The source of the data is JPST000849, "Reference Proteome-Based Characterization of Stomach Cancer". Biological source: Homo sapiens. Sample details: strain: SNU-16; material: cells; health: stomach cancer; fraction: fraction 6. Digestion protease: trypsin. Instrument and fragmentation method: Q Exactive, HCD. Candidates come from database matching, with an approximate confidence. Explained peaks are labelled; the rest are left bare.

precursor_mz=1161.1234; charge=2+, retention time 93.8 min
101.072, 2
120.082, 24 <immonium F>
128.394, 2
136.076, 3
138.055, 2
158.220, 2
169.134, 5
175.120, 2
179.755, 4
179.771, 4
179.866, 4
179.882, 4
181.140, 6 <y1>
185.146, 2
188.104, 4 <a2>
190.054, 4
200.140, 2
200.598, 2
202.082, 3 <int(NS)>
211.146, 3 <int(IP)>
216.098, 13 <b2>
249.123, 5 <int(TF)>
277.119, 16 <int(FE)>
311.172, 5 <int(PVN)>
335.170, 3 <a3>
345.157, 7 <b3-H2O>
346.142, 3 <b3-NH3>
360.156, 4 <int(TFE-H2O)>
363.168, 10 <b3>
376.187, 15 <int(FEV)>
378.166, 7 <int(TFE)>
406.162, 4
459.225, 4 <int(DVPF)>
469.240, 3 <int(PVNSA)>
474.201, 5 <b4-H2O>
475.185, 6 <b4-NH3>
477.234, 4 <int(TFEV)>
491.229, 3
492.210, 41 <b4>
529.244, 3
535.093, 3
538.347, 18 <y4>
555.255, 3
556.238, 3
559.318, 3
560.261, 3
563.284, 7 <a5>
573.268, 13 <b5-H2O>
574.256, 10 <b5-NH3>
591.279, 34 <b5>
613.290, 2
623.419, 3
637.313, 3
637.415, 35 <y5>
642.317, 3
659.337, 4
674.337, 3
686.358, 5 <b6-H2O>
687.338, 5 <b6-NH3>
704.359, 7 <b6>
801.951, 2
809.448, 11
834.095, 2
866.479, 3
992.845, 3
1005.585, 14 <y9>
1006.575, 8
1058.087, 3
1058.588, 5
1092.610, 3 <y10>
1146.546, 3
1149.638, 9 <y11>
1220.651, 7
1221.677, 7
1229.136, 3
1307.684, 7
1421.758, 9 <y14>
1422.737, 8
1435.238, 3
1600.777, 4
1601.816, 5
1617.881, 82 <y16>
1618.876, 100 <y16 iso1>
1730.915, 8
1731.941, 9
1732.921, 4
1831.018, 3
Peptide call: NTFEVIPVNSAGSPVGDVPFIR(+6)
Confidence in the match: very high
Mods: a heavy SILAC label on R22 | Molecular formula: C99[13C]6H163N27O32 | Mass error: +7.1 ppm | Intensity explained: 74% | Backbone bonds with an ion: 12 of 21 | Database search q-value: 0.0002 | Species: Homo sapiens | Neutral mass: 2320.232 Da | Order not fixed by the main ion series: N1-T2, P7-V8, N9-A11, P14-D17, P19-I21